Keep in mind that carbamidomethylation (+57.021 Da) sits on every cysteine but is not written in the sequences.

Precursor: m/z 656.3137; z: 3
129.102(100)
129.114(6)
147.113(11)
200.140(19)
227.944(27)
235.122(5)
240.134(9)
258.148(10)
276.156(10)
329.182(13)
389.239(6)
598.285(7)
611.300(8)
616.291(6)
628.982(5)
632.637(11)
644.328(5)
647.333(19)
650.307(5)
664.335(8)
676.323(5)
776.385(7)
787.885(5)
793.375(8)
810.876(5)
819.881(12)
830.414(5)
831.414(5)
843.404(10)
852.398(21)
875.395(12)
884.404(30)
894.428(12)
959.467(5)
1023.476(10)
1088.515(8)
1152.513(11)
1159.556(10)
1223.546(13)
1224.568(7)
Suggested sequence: AKEGTEKAEETEQM[+15.9949]IEK, 99%
Mods: oxidation on M14 | Chemical formula: C80H135N21O34S | Precursor mass error: -0.4 ppm | Explained intensity: 78% | Bonds covered: 13 of 16 | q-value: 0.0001 | Organism: Heterocephalus glaber | Measured neutral mass: 1965.919 Da | Order taken from the database: G4-E6, Q13-M14
Marked peaks:
147.113 y1
276.156 y2
389.239 y3
664.335 y5
793.375 y6
894.428 y7
1023.476 y8
1152.513 y9
1223.546 y10
676.323 y11^2
819.881 y14^2
884.404 y15^2
632.637 y16^3
200.140 b2
329.182 b3
616.291 b6
129.102 y1-18
258.148 y2-18
959.467 y8-64
1088.515 y9-64
1159.556 y10-64
644.328 y11-64^2
787.885 y14-64^2
810.876 y14-18^2
852.398 y15-64^2
875.395 y15-18^2
235.122 b5-18^2
598.285 b6-18
650.307 parent-18^3

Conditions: Organisms in this study: Mus musculus and Heterocephalus glaber. Sample conditions: extract: in-gel tryptic digest. The proteins underwent trypsin digestion. Data were collected with HCD fragmentation on Orbitrap Exploris 480.